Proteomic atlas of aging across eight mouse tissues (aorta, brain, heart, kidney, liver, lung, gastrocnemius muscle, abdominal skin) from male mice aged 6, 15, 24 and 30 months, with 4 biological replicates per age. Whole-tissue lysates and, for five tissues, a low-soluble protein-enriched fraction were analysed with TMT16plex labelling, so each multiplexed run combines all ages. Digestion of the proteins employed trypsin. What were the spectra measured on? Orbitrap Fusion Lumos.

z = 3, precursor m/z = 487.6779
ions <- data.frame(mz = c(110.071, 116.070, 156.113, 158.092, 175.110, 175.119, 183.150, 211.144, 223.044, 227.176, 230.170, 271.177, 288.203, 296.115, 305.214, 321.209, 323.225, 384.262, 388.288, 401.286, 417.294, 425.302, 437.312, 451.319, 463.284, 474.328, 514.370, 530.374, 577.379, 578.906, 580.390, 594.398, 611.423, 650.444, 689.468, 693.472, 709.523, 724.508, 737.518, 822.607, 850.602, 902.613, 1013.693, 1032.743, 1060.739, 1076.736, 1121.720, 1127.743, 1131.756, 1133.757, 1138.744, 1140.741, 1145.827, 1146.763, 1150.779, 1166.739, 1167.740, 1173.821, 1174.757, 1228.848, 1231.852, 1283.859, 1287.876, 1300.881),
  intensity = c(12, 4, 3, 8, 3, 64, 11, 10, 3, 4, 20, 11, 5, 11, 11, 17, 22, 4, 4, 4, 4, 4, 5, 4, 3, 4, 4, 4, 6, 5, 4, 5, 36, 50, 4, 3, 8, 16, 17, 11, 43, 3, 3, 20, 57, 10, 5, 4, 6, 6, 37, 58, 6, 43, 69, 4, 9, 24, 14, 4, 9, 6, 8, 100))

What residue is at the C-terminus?
R, that is, arginine.

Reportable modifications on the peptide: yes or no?
Yes, modified as follows: a TMTpro tag on the N-terminus and a TMTpro tag on K1.

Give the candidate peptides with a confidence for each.
(tmtpro)-K(tmtpro)IPIIIR, firm

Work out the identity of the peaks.
175.119 = y1 | 1060.739 = b4 | 850.602 = b2 | 611.423 = y5 | 1173.821 = b5 | 1032.743 = a4 | 737.518 = b1 | 724.508 = y6 | 822.607 = a2 | 271.177 = y2-NH3 | 305.214 = cleaved tag | 709.523 = a1 | 158.092 = y1-NH3 | 1145.827 = a5 | 594.398 = y5-NH3 | 578.906 = b5-NH3++ | 437.312 = internal IPII | 288.203 = y2 | 384.262 = y3-NH3 | 401.286 = y3 | 417.294 = b2-NH3++ | 514.370 = y4 | 474.328 = b3++